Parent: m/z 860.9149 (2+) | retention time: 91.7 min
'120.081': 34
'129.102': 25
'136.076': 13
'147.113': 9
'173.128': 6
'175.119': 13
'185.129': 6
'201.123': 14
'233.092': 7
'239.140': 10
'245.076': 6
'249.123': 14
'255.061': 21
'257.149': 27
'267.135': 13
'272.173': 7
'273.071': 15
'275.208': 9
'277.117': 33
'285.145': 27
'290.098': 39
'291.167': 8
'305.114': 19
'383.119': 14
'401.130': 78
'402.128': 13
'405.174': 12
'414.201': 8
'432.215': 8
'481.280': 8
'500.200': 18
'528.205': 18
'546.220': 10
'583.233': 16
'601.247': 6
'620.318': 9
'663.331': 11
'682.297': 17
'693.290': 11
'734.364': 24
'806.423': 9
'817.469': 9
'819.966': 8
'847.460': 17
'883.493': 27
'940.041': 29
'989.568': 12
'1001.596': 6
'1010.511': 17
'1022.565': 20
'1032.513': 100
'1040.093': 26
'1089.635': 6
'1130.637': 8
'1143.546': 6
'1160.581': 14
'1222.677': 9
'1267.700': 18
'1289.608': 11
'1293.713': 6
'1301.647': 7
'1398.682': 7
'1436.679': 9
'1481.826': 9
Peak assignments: Imm-F 120.08, y1 175.12, a2 257.15, b2-H2O 267.14, b2 285.15, FEQ internal 405.17, b3-H2O 414.20, b3 432.22, y5 620.32, y7 806.42, y9 1032.51, y10-NH3 1143.55, y10 1160.58, y11 1289.61, y12 1436.68
Shortlist:
1. (ac)-EIFEQPESVVNTMR (confidence 60%)
2. something unlisted (confidence 40%)
Neutral mass: 1719.815 Da

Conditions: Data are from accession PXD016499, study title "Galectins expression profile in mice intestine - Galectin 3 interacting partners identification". Species: Mus musculus. The sample: strain: C57BL/6; material: jejunum enterocytes. The peptides come from proteins digested with trypsin. The data were collected using HCD fragmentation.